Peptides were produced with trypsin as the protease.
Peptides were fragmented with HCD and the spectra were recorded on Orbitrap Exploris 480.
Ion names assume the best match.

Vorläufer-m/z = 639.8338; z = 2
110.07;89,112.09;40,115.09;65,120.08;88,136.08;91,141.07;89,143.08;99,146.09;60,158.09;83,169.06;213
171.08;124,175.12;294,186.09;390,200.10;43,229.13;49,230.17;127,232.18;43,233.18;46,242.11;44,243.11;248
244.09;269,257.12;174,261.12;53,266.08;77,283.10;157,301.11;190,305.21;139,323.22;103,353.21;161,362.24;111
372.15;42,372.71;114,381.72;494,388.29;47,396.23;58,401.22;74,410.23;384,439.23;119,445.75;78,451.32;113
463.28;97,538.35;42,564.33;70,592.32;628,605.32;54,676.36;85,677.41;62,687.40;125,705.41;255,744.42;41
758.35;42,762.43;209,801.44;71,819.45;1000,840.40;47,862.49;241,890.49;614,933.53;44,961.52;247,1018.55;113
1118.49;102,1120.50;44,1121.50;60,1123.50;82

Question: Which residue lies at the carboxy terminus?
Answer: Glycine, G.

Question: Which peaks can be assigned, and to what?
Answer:
y3 +QGG: 261.12
b1 +(tmtpro)-G: 362.24
b2 +T: 463.28
b3 +E: 592.32
b4 +L: 705.41
b5 +G: 762.43
b6 +G: 819.45
b7 +A: 890.49
b8 +A: 961.52
b9 +G: 1018.55
y3-H2O: 243.11
y3-NH3: 244.09
y4-NH3: 301.11
y5-NH3: 372.15
b4-H2O: 687.40
b5-H2O: 744.42
b6-H2O: 801.44
a3: 564.33
a4: 677.41
a7: 862.49
a8: 933.53
int AA-CO: 115.09
int AA: 143.08
int GQ-CO: 158.09
int GQ: 186.09
int GAA: 200.10
int AGQ: 257.12
intact tag: 305.21

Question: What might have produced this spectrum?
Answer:
1. (tmtpro)-GTELGGAAGQGG (very strong, 99%)

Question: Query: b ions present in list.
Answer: b1, b2, b3, b4, b5, b6, b7, b8 and b9.

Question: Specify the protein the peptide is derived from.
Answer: EMILIN-1 (EMILIN1, Q9Y6C2), residues 384 to 395.